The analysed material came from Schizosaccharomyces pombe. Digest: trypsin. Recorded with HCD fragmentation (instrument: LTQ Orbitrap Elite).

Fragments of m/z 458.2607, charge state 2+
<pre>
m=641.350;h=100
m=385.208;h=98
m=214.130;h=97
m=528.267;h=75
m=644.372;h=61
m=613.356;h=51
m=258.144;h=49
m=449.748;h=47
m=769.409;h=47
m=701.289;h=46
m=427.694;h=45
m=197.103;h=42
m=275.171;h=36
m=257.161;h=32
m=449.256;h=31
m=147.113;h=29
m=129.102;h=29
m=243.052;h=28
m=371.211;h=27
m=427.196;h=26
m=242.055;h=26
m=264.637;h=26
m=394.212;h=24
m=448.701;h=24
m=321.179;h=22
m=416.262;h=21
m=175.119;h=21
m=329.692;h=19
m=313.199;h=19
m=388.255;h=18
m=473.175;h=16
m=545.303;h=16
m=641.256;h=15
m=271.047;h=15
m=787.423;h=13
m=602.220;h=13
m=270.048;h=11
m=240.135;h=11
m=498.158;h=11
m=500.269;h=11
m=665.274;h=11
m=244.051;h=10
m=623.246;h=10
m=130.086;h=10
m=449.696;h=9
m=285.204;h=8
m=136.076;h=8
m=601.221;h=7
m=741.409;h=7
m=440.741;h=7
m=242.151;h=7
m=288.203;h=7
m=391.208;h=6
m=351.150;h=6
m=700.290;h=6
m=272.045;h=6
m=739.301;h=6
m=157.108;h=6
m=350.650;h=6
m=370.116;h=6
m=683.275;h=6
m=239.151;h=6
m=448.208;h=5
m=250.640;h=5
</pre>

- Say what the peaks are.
  129.102: y1-18; 130.086: y1-17; 147.113: y1; 242.151: IQ internal; 257.161: y2-18; 258.144: y2-17; 264.637: b4^2; 275.171: y2; 321.179: b5^2; 385.208: b6^2; 388.255: y3; 391.208: b3; 449.256: parent-18^2; 449.748: parent-17^2; 500.269: a4; 528.267: b4; 613.356: a5; 641.350: b5; 741.409: y6-18; 769.409: b6

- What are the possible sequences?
  RSFHIQK, probable, 90%

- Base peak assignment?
  You are looking at b5 at m/z 641.350, which corresponds to the first 5 residues (RSFHI), charge 1+.